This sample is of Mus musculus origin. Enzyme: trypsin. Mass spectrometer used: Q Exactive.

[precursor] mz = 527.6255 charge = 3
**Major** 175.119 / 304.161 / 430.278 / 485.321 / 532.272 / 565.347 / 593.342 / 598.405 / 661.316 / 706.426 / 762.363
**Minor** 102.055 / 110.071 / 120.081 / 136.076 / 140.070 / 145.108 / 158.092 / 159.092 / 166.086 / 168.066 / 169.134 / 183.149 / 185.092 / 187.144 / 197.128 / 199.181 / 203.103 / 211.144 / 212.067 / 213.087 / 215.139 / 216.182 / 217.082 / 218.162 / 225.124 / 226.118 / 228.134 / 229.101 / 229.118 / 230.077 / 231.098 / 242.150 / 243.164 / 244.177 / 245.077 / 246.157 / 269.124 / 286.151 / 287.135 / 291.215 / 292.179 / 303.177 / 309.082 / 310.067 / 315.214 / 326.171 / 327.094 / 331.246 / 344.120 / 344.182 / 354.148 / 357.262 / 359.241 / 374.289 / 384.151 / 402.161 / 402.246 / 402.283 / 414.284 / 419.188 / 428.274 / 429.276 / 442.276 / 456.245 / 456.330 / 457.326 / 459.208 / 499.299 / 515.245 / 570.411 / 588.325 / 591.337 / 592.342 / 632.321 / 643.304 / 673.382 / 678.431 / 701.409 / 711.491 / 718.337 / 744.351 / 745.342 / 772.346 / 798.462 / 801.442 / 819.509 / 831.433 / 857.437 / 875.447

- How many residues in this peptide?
  The peptide has 12 residues.

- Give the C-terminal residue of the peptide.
  Residue: arginine (R).

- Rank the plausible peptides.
  [iTRAQ4plex]-TLAYIITELDER (prob. 0.99)

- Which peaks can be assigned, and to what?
  175.119: y1+
304.161: y2+
419.188: y3+
532.272: y4+
661.316: y5+
762.363: y6+
875.447: y7+
246.157: b1+
359.241: b2+
430.278: b3+
593.342: b4+
706.426: b5+
819.509: b6+
158.092: y1-NH3+
286.151: y2-H2O+
287.135: y2-NH3+
402.161: y3-NH3+
515.245: y4-NH3+
643.304: y5-H2O+
744.351: y6-H2O+
745.342: y6-NH3+
857.437: y7-H2O+
218.162: a1+
331.246: a2+
402.283: a3+
565.347: a4+
678.431: a5+
187.144: int(IT-CO)
197.128: int(IT-H2O)
203.103: int(TE-CO)
213.087: int(TE-H2O)
215.139: int(IT)
217.082: int(DE-CO)
229.118: int(LD)
231.098: int(TE)
245.077: int(DE)
326.171: int(ITE-H2O)
344.182: int(ITE)
459.208: int(TELD)
102.055: imm(E)
136.076: imm(Y)
145.108: whole tag

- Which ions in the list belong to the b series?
  b1, b2, b3, b4, b5 and b6.

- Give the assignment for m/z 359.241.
  Assignment for m/z 359.241: b2+, i.e. the first 2 residues (TL), charge 1+.

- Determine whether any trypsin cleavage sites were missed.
  No missed sites.